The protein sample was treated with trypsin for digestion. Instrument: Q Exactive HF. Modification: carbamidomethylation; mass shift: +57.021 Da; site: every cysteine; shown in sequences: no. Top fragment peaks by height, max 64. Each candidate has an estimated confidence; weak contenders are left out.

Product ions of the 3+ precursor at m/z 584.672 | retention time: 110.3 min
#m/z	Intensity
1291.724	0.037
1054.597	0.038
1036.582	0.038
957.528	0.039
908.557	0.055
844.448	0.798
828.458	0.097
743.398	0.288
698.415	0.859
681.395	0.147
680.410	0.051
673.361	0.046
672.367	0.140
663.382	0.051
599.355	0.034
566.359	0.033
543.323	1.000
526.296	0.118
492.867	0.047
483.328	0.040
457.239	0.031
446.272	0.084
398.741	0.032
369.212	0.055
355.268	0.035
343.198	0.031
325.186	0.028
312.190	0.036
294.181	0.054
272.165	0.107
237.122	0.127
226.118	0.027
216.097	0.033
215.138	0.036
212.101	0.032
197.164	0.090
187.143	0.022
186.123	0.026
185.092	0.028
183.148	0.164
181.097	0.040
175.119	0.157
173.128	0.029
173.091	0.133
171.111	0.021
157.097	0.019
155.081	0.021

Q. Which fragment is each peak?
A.
PG internal: 155.081
IG internal: 171.111
AT internal: 173.091
y1+: 175.119
y3-H2O++: 186.123
LT-CO internal: 187.143
NP internal: 212.101
LT internal: 215.138
TN internal: 216.097
y5++: 272.165
PLT-H2O internal: 294.181
PLT internal: 312.190
NPL internal: 325.186
IGAT internal: 343.198
b3+: 355.268
PGTI internal: 369.212
y4+: 446.272
b5+: 483.328
y5-NH3+: 526.296
y5+: 543.323
b6-H2O+: 566.359
y6+: 672.367
b7-H2O+: 680.410
b7-NH3+: 681.395
b7+: 698.415
y7+: 743.398
y8+: 844.448
b9+: 908.557
y9+: 957.528
y10-H2O+: 1036.582
y10+: 1054.597

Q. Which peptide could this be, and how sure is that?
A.
#1 KIIGATNPLTAEPGTIR [0.99]

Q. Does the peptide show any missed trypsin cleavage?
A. Number missed: 1, directly after K1.

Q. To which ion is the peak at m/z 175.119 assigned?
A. m/z 175.119 corresponds to y1+, i.e. the last residue (R), charge 1+.

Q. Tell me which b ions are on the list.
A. b3, b5, b7 and b9.

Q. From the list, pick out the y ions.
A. y1, y4, y5, y6, y7, y8, y9 and y10.